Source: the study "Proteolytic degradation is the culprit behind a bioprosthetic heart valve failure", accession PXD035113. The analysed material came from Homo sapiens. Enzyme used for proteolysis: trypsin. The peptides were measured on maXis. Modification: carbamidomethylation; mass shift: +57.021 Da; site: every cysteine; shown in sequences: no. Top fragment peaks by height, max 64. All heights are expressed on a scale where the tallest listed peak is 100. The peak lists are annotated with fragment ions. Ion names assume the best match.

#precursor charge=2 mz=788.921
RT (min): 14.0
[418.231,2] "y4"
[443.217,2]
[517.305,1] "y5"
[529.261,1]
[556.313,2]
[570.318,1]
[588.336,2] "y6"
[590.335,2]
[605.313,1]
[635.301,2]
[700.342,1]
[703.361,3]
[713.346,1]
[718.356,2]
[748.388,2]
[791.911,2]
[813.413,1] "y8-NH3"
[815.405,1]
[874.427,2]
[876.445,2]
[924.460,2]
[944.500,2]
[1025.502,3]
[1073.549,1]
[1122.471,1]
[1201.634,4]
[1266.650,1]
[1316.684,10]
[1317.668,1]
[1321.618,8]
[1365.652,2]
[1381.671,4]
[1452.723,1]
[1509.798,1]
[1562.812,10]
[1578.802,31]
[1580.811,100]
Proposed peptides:
  YVNKEIQNAVN(deam)GVK (0.20)
  YVN(deam)KEIQNAVNGVK (0.10)
The site of the modification is ambiguous.